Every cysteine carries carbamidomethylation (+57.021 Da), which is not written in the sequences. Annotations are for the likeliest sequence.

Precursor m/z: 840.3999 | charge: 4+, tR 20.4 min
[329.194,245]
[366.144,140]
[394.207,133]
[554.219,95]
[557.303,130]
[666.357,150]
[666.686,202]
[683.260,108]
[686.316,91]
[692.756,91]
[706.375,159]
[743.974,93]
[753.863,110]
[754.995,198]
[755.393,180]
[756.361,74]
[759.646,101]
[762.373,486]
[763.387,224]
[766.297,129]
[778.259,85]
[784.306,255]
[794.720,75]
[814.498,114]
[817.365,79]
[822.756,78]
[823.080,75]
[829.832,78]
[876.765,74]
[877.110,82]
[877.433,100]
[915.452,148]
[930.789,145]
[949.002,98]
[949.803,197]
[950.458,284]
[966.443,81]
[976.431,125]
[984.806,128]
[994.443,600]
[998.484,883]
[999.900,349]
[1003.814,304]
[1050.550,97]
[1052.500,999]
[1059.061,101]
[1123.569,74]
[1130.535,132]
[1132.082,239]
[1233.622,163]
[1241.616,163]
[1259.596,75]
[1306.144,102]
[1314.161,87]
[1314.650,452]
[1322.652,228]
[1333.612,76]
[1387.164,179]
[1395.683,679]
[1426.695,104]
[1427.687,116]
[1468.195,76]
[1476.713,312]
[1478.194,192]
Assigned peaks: 557.30 (y7+), 753.86 (y16-NH3++), 762.37 (y16++), 915.45 (y10+), 1052.50 (b30+++), 1130.54 (y12+), 1426.70 (y15+), 1427.69 (y15+ isotope)
Rank 1: PAWMVTRTEGHEETPLPPAQSQTQEGGPAAGK
How sure: 60%

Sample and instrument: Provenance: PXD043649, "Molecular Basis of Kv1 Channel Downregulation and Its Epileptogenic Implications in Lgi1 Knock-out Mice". The sample originates from Mus musculus. Recorded for this sample: extract: anti-Kv1.2 immunoprecipitate (CHAPS-solubilised). Proteins were proteolysed with trypsin. The experiment used Q Exactive as its mass spectrometer.